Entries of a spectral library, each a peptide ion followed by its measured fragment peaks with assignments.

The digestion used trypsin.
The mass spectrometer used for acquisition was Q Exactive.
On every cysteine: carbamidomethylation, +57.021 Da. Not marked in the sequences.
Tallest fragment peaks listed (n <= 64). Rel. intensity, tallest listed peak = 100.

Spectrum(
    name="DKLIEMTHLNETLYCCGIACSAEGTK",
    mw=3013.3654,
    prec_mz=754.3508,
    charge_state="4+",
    msms=[(102.056, 9, "imm E"), (110.072, 8, "imm H"), (116.017, 8), (119.050, 6), (129.103, 31, "y1-H2O"), (130.087, 12, "y1-NH3"), (133.044, 54, "imm C(cam)"), (136.076, 100, "imm Y"), (143.119, 23, "int. GI-CO"), (145.098, 7), (147.113, 16, "y1"), (155.082, 10), (171.113, 16, "int. GI"), (173.093, 12), (175.120, 9), (178.065, 9), (181.098, 11), (213.088, 7, "int. ET-H2O"), (218.060, 8, "int. CG"), (226.119, 13, "b2-H2O"), (231.098, 6, "int. ET"), (244.130, 14, "b2"), (248.160, 6, "y2"), (284.125, 9), (287.082, 9), (305.183, 30, "y3"), (314.137, 6), (339.203, 9, "b3-H2O"), (357.214, 14, "b3"), (378.091, 7, "int. CCG"), (385.173, 7), (416.216, 10, "b7 2+"), (434.227, 15, "y4"), (470.298, 6, "b4"), (505.263, 14, "y5"), (520.292, 7), (592.296, 33, "y6"), (619.360, 8), (690.398, 10), (752.324, 43, "y7"), (791.446, 38), (823.364, 97, "y8"), (904.531, 24), (936.447, 11, "y9"), (938.410, 6), (993.465, 26, "y10"), (1023.506, 7), (1033.576, 33), (1051.491, 9), (1081.550, 9), (1104.611, 11), (1105.630, 7), (1164.570, 7), (1195.614, 10, "b10"), (1205.661, 9), (1324.641, 20), (1390.675, 7), (1407.686, 69, "b12-H2O"), (1425.718, 54, "b12"), (1492.783, 8), (1510.810, 19), (1520.776, 32, "b13-H2O"), (1538.778, 45, "b13"), (1701.853, 14, "b14")]
)
Confidence: 99%